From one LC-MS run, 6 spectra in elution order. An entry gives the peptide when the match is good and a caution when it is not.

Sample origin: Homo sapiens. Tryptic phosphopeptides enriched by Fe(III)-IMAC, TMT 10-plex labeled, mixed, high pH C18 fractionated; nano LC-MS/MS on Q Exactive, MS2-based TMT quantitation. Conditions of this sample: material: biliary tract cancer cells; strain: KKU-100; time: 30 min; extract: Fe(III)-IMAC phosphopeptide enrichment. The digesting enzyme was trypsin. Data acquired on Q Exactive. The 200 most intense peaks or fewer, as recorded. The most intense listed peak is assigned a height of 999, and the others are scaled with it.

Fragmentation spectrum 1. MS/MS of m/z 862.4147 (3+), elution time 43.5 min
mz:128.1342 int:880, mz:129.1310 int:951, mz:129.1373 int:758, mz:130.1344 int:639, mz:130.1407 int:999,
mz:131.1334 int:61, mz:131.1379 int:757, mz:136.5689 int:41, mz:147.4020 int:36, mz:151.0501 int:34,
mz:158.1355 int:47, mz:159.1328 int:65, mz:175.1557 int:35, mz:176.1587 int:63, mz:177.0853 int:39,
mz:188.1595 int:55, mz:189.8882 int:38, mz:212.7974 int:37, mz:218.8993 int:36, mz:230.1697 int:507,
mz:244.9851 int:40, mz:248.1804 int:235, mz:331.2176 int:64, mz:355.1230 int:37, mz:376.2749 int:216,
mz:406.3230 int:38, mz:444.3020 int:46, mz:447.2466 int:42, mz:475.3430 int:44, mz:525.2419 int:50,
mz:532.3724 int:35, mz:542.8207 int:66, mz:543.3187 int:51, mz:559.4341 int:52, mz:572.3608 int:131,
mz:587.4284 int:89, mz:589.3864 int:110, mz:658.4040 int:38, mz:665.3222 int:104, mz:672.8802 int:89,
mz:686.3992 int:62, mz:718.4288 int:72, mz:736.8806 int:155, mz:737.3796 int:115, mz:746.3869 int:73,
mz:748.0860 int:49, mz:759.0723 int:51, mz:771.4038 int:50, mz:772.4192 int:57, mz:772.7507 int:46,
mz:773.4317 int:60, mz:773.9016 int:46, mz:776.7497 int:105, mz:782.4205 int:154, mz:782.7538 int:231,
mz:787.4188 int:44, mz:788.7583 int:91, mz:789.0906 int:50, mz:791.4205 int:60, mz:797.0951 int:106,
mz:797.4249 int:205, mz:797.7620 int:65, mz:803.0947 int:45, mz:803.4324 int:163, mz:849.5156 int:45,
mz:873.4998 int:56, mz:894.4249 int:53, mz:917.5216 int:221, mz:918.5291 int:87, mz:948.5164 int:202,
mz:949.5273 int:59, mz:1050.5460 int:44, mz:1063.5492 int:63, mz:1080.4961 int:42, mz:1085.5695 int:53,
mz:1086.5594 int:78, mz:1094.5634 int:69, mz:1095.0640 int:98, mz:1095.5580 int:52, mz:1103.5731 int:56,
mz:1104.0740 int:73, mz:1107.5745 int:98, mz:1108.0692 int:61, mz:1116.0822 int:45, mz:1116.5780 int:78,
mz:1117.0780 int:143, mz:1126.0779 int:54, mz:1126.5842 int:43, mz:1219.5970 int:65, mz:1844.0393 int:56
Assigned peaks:
  130.1407 tag reporter
  129.1310 tag reporter
  128.1342 tag reporter
  129.1373 tag reporter
  131.1379 tag reporter
  130.1344 tag reporter
  230.1697 tag ion
  917.5216 b4-H3PO4
  376.2749 y1
  948.5164 y6
  736.8806 y11-H3PO4 2+
  572.3608 y3-NH3
  737.3796 y11-H3PO4 2+ isotope
  589.3864 y3
  587.4284 b1
  918.5291 b4-H3PO4 isotope
  718.4288 y4
  1219.5970 y9-H3PO4
  1063.5492 y7
  131.1334 tag reporter
  949.5273 y6 isotope
  559.4341 a1
  475.3430 y2
ID: [+229.1629]-K[+229.1629]C[+57.0215]TS[+79.9663]PRSS[+79.9663]DTEENVK[+229.1629] (confidence 0.65); else [+229.1629]-K[+229.1629]C[+57.0215]TS[+79.9663]PRS[+79.9663]SDTEENVK[+229.1629] (confidence 0.30)
Source protein: Myc proto-oncogene protein (MYC, P01106); Organism: Homo sapiens; Measured neutral mass: 2584.222 Da

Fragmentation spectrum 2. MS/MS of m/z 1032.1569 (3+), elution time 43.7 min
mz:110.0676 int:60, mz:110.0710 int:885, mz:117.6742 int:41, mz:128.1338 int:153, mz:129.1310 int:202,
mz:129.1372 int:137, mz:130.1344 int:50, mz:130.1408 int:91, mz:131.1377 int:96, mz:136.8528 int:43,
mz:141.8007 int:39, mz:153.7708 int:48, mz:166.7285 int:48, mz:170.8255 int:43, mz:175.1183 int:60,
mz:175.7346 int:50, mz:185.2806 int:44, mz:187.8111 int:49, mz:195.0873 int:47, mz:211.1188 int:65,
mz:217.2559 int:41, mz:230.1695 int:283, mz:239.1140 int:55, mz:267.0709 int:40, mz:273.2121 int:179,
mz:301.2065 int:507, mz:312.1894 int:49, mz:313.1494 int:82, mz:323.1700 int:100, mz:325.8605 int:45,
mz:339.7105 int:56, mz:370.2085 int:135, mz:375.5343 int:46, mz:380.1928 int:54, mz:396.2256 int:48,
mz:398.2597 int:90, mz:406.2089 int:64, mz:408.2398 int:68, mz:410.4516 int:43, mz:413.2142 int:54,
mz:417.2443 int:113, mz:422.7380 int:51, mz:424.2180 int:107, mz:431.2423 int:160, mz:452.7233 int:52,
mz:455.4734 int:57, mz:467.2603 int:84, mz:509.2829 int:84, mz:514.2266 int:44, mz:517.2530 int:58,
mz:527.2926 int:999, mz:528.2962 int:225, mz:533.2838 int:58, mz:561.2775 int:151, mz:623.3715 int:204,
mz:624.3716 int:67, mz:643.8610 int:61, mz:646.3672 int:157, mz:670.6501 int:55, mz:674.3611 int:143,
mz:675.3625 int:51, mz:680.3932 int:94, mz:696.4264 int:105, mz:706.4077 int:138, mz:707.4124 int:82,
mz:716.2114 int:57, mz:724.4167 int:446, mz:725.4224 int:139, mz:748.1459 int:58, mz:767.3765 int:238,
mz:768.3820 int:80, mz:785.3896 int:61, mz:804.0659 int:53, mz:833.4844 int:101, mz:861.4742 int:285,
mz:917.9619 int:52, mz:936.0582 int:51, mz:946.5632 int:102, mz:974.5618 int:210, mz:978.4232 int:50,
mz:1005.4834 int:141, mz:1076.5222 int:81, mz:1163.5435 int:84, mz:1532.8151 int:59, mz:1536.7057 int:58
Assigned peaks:
  527.2926 y5
  110.0710 imm H
  301.2065 b1
  724.4167 b5
  861.4742 b6
  230.1695 tag ion
  767.3765 y9-H3PO4
  528.2962 y5 isotope
  974.5618 b7
  623.3715 b4
  129.1310 tag reporter
  273.2121 a1
  431.2423 b6 2+
  128.1338 tag reporter
  561.2775 internal PPQTH
  674.3611 internal PPQTHL
  1005.4834 y11-H3PO4
  725.4224 b5 isotope
  706.4077 b5-H2O
  129.1372 tag reporter
  424.2180 internal PPQT
  696.4264 a5
  946.5632 a7
  833.4844 a6
  323.1700 internal PPQ
  131.1377 tag reporter
  130.1408 tag reporter
  398.2597 b2
  1163.5435 y13-H3PO4
  509.2829 y5-H2O
  707.4124 b5-H2O isotope
  313.1494 internal PSGA
  1076.5222 y12-H3PO4
  768.3820 y9-H3PO4 isotope
  624.3716 b4 isotope
  211.1188 internal TH-CO
  643.8610 b11 2+
  175.1183 y1
  1536.7057 y18-H3PO4
  239.1140 internal TH
  413.2142 y4-NH3
  452.7233 y10-H3PO4 2+
  675.3625 internal PPQTHL isotope
  130.1344 tag reporter
  195.0873 internal HG
ID: [+229.1629]-APPQTHLPSGASSGTGSASATHGGGS[+79.9663]PPGTR (confidence 0.95)
Molecular formula: C122[13C]4H202N40[15N]O48P; Share of listed intensity explained: 77%; Source protein: Large proline-rich protein BAG6 (BAG6, P46379); Organism: Homo sapiens; Measured neutral mass: 3093.449 Da; Residues the ladder does not order: P3-Q4, P8-A11, S12-S26, P27-T30

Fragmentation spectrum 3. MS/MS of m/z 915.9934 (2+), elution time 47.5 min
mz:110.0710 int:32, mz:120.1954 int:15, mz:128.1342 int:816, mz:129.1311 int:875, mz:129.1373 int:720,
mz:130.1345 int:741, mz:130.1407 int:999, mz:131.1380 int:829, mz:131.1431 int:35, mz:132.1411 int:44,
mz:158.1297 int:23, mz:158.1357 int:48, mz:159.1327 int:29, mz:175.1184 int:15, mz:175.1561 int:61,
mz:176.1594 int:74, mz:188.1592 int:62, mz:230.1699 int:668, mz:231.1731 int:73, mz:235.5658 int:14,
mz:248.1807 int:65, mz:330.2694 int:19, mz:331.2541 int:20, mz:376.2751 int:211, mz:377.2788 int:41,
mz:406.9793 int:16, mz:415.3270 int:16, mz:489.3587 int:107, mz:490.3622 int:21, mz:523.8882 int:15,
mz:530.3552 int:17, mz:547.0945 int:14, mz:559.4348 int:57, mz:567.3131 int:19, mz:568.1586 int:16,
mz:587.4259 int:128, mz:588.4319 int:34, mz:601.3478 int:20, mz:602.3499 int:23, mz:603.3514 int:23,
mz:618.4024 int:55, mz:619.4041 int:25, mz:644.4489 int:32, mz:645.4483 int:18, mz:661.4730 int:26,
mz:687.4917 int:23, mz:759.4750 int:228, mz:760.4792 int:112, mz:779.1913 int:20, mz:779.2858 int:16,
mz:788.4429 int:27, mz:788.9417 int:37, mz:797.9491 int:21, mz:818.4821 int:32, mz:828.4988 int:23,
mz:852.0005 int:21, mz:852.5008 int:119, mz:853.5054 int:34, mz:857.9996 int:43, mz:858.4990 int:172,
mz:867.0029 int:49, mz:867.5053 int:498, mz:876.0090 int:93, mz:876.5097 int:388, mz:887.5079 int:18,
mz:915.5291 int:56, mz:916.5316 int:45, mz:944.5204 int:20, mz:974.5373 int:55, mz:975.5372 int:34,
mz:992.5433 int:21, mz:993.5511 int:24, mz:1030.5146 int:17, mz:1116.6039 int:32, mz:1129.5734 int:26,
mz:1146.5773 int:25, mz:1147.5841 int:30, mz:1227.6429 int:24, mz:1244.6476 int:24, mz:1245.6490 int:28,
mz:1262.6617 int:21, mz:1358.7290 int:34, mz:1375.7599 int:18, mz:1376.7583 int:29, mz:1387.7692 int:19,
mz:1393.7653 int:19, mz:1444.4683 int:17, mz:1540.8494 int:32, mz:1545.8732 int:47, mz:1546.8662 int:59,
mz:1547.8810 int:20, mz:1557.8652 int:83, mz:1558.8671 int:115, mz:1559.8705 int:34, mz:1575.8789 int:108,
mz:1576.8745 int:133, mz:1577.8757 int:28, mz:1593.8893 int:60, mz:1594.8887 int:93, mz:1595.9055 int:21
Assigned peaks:
  130.1407 tag reporter
  129.1311 tag reporter
  131.1380 tag reporter
  128.1342 tag reporter
  130.1345 tag reporter
  129.1373 tag reporter
  230.1699 tag ion
  759.4750 b3
  376.2751 y1
  587.4259 b1
  760.4792 b3 isotope
  489.3587 y2
  231.1731 tag ion isotope
  559.4348 a1
  974.5373 y7-H3PO4
  618.4024 y3
  867.0029 parent-H3PO4 2+
  132.1411 tag reporter isotope
  377.2788 y1 isotope
  131.1431 tag reporter
  588.4319 b1 isotope
  975.5372 y7-H3PO4 isotope
  818.4821 y5
  644.4489 b2
  1147.5841 y9-H3PO4 isotope
  1245.6490 b8-H3PO4 isotope
  1146.5773 y9-H3PO4
  619.4041 y3 isotope
  1244.6476 b8-H3PO4
  828.4988 b4-H2O
  490.3622 y2 isotope
  887.5079 y6-H3PO4
  645.4483 b2 isotope
ID: [+229.1629]-K[+229.1629]GDSS[+79.9663]AEELK[+229.1629] (confidence 0.75); else [+229.1629]-K[+229.1629]GDS[+79.9663]SAEELK[+229.1629] (confidence 0.25)
Source protein: Large ribosomal subunit protein eL13 (RPL13, P26373); Organism: Homo sapiens; Measured neutral mass: 1829.972 Da

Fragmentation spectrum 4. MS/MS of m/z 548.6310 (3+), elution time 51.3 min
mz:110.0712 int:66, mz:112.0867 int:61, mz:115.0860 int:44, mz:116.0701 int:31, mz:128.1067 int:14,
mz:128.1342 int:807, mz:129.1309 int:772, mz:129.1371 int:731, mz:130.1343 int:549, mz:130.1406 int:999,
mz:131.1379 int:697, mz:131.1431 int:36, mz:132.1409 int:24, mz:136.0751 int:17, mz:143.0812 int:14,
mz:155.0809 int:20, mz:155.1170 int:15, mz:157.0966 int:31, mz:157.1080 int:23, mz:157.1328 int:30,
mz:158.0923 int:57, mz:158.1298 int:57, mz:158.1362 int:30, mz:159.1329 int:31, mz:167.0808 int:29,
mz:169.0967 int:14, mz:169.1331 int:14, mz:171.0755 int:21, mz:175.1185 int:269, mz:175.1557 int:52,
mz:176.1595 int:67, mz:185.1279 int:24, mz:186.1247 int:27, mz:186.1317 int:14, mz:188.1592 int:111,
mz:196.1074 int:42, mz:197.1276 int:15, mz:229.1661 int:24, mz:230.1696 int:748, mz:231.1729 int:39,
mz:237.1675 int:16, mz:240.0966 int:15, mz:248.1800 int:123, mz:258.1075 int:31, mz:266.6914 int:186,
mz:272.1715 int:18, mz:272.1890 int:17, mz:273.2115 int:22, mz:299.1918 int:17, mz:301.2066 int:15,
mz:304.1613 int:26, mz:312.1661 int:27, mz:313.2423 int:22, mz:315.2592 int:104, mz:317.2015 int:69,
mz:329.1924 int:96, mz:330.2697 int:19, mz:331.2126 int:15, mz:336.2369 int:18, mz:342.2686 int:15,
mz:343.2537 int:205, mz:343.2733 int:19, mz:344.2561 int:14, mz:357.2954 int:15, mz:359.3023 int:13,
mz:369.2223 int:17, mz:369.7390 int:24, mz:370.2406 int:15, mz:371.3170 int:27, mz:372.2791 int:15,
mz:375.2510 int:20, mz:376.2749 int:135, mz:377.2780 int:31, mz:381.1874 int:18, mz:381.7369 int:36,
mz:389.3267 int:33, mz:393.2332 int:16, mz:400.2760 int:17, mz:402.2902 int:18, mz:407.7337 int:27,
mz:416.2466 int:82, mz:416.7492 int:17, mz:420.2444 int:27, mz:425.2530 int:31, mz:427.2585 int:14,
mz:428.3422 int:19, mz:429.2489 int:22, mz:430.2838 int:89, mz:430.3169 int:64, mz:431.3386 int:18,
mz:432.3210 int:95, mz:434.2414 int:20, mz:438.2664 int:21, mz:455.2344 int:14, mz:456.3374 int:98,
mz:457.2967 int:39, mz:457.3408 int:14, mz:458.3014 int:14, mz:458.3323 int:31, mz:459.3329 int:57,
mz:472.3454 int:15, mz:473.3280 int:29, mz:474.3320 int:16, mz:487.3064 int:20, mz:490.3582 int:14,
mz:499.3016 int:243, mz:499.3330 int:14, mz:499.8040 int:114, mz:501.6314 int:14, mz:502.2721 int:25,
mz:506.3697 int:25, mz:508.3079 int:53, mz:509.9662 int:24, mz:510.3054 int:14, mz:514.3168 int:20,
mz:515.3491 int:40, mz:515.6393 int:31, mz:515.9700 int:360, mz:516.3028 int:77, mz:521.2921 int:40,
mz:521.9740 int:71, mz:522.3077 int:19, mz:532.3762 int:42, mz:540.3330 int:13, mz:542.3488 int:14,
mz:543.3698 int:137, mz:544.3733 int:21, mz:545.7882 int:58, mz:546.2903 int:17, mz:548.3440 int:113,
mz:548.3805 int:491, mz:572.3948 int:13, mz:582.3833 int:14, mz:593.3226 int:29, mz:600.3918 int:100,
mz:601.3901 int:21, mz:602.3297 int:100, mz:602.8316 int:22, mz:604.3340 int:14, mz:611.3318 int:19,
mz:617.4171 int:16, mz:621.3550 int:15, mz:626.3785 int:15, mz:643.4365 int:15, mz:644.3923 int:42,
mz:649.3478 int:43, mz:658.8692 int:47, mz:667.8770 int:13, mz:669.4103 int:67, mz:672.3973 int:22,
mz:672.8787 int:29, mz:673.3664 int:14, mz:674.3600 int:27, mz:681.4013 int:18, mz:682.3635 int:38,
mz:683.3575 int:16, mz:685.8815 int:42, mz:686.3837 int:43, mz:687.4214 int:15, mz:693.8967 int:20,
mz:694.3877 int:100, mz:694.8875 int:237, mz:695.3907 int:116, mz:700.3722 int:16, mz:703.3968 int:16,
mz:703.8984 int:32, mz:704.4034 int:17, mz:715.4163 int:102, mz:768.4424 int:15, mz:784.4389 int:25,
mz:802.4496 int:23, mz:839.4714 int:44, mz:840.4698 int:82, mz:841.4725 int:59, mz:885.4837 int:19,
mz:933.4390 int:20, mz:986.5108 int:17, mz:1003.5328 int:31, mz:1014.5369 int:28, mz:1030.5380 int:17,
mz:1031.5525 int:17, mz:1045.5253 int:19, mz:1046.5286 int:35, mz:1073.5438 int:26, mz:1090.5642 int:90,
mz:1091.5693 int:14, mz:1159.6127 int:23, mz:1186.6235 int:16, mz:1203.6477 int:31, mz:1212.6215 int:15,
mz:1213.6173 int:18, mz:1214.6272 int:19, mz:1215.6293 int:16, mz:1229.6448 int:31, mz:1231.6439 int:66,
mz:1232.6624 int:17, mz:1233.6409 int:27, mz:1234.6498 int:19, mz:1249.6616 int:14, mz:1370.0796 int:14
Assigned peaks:
  130.1406 tag reporter
  128.1342 tag reporter
  129.1309 tag reporter
  230.1696 tag ion
  129.1371 tag reporter
  131.1379 tag reporter
  130.1343 tag reporter
  515.9700 parent-H3PO4 3+
  175.1185 y1
  343.2537 b1
  266.6914 y2 2+
  543.3698 b3
  315.2592 a1
  715.4163 b5
  602.3297 y9-H3PO4 2+
  600.3918 b4
  456.3374 b2
  1090.5642 y8-H3PO4
  416.2466 y5-H3PO4 2+
  516.3028 parent-H3PO4 3+ isotope
  112.0867 imm R-NH3
  545.7882 y8-H3PO4 2+
  158.0923 y1-NH3
  532.3762 y2
  644.3923 y3-NH3
  515.3491 y2-NH3
  231.1729 tag ion isotope
  131.1431 tag reporter
  381.7369 y4 2+
  1003.5328 y7-H3PO4
  1203.6477 y9-H3PO4
  1014.5369 b8-H3PO4
  784.4389 b6-H3PO4
  502.2721 y7-H3PO4 2+
  132.1409 tag reporter isotope
  157.1080 y1-H2O
  602.8316 y9-H3PO4 2+ isotope
  601.3901 b4 isotope
  544.3733 b3 isotope
  428.3422 a2
  885.4837 b7-H3PO4
  546.2903 y8-H3PO4 2+ isotope
  416.7492 y5-H3PO4 2+ isotope
  687.4214 a5
  331.2126 y3 2+
  457.3408 b2 isotope
  582.3833 b4-H2O
  344.2561 b1 isotope
  1091.5693 y8-H3PO4 isotope
  572.3948 a4
ID: [+229.1629]-LLSGDS[+79.9663]TEK[+229.1629]R (confidence 0.85); else [+229.1629]-LLSGDST[+79.9663]EK[+229.1629]R (confidence 0.10)
Molecular formula: C61[13C]8H121N16[15N]2O25P; Share of listed intensity explained: 59%; Source protein: Microtubule-associated serine/threonine-protein kinase 2 (MAST2, Q6P0Q8); Organism: Homo sapiens; Measured neutral mass: 1642.871 Da; Residues the ladder does not order: none

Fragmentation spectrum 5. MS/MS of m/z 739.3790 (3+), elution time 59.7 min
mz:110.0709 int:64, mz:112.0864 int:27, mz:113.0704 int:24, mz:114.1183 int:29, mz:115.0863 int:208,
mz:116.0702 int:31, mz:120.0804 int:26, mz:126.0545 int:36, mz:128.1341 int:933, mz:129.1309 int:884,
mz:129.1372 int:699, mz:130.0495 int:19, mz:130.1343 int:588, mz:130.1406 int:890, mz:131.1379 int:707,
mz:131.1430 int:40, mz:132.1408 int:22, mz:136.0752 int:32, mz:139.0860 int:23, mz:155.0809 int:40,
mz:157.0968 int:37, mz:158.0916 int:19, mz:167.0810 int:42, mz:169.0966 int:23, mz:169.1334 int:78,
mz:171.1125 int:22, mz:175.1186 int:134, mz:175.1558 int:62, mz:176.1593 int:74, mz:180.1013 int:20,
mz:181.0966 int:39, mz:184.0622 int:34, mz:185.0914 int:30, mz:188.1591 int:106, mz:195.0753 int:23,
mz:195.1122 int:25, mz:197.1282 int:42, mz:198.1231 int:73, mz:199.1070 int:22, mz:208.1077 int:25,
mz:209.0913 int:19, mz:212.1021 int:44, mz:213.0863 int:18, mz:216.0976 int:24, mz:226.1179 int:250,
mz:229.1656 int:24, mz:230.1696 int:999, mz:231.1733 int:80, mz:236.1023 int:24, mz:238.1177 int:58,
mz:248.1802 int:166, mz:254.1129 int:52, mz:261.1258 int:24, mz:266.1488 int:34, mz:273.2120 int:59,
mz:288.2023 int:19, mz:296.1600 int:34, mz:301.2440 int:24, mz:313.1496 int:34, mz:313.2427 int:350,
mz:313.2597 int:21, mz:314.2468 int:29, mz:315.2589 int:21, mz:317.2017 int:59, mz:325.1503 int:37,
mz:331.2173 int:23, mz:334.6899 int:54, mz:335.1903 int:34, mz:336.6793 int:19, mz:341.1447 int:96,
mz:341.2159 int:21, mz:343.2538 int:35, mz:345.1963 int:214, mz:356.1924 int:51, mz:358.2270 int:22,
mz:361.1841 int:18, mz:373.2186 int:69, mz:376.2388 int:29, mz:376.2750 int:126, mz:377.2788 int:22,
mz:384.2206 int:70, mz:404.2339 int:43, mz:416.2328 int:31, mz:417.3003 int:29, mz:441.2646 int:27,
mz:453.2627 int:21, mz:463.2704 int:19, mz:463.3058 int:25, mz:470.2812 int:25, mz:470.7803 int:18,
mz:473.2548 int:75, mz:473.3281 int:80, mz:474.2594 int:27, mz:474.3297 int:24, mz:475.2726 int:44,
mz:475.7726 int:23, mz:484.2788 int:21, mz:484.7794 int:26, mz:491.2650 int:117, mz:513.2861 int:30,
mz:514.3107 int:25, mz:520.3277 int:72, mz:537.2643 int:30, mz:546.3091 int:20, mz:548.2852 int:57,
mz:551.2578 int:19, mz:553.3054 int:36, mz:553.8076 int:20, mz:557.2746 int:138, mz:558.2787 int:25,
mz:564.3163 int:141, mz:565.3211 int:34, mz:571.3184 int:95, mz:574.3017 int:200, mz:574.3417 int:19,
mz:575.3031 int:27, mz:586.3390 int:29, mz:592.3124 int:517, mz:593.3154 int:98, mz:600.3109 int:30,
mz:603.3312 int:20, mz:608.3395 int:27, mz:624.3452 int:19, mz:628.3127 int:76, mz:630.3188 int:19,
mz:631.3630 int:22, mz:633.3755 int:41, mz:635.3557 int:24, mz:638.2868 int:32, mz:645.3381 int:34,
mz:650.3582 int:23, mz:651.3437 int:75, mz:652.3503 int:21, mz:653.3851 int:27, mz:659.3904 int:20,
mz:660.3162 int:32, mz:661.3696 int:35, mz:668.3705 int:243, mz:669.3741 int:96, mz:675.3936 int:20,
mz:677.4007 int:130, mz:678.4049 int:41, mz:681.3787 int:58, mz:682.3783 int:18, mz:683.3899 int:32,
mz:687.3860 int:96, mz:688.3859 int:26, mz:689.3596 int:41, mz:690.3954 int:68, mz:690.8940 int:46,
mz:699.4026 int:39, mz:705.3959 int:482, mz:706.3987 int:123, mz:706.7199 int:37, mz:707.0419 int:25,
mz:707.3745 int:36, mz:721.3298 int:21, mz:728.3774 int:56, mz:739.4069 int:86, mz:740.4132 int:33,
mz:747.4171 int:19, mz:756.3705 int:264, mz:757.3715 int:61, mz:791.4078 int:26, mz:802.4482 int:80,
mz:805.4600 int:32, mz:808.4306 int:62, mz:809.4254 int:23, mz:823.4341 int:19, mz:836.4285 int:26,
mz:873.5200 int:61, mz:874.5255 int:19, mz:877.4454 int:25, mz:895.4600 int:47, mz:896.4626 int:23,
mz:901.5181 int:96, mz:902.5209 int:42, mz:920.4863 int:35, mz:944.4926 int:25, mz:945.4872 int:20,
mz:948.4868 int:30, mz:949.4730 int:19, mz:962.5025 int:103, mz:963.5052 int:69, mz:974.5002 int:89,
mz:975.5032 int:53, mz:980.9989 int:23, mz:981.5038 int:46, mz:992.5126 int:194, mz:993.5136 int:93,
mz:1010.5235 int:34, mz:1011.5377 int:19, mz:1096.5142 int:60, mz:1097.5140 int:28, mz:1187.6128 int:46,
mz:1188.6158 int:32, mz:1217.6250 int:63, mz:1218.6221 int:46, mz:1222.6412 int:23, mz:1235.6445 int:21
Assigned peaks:
  230.1696 tag ion
  128.1341 tag reporter
  130.1406 tag reporter
  129.1309 tag reporter
  131.1379 tag reporter
  129.1372 tag reporter
  130.1343 tag reporter
  592.3124 b4
  705.3959 b5
  756.3705 y14 2+
  668.3705 y6
  574.3017 b4-H2O
  992.5126 y10-H3PO4
  564.3163 a4
  175.1186 y1
  677.4007 a5
  706.3987 b5 isotope
  491.2650 b3
  593.3154 b4 isotope
  901.5181 b7
  669.3741 y6 isotope
  687.3860 b5-H2O
  571.3184 y5
  993.5136 y10-H3PO4 isotope
  802.4482 b6
  231.1733 tag ion isotope
  651.3437 y6-NH3
  473.2548 b3-H2O
  373.2186 y3
  1217.6250 y12-H3PO4
  808.4306 y8-H3PO4
  873.5200 a7
  317.2017 b1
  334.6899 y6 2+
  356.1924 y3-NH3
  895.4600 y9-H3PO4
  1218.6221 y12-H3PO4 isotope
  404.2339 b2
  902.5209 b7 isotope
  678.4049 a5 isotope
  131.1430 tag reporter
  706.7199 parent-H3PO4 3+
  553.3054 y5-H2O
  313.1496 internal QPS
  296.1600 internal PPT
  335.1903 y6 2+ isotope
  266.1488 internal APP
  565.3211 a4 isotope
  376.2388 a2
  474.2594 b3-H2O isotope
  575.3031 b4-H2O isotope
  112.0864 imm R-NH3
  688.3859 b5-H2O isotope
  650.3582 y6-H2O
  896.4626 y9-H3PO4 isotope
  132.1408 tag reporter isotope
  652.3503 y6-NH3 isotope
  463.2704 a3
  874.5255 a7 isotope
  158.0916 y1-NH3
ID: [+229.1629]-SSSTLPVPQPSS[+79.9663]APPTPTR (confidence 0.80); else [+229.1629]-SSSTLPVPQPS[+79.9663]SAPPTPTR (confidence 0.15)
Source protein: Retinoblastoma-like protein 2 (RBL2, Q08999); Organism: Homo sapiens; Measured neutral mass: 2215.115 Da

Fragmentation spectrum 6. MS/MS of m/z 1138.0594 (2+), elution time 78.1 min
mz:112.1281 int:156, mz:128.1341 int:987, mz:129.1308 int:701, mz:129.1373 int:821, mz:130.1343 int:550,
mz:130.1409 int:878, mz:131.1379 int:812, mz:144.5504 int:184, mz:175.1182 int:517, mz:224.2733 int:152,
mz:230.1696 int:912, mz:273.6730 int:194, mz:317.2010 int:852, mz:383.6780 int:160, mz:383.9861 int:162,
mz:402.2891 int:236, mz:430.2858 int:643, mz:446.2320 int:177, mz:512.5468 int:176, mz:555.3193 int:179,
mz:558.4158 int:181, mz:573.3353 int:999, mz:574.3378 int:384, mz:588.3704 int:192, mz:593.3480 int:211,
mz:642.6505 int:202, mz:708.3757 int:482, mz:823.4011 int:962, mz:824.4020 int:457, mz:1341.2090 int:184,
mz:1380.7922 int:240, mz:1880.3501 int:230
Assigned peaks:
  573.3353 y5
  128.1341 tag reporter
  823.4011 b5
  230.1696 tag ion
  130.1409 tag reporter
  317.2010 b1
  129.1373 tag reporter
  131.1379 tag reporter
  129.1308 tag reporter
  430.2858 b2
  130.1343 tag reporter
  175.1182 y1
  708.3757 b4
  824.4020 b5 isotope
  574.3378 y5 isotope
  402.2891 a2
  593.3480 b3
  555.3193 y5-H2O
ID: [+229.1629]-SIYDDISSPGLGST[+79.9663]PLTSR (confidence 0.30); else [+229.1629]-SIYDDISS[+79.9663]PGLGSTPLTSR (confidence 0.25); else [+229.1629]-SIYDDIS[+79.9663]SPGLGSTPLTSR (confidence 0.25); else [+229.1629]-SIYDDISSPGLGS[+79.9663]TPLTSR (confidence 0.05); else something unlisted (confidence 0.15)
Source protein: Nucleoporin NUP35 (NUP35, Q8NFH5); Organism: Homo sapiens; Measured neutral mass: 2274.104 Da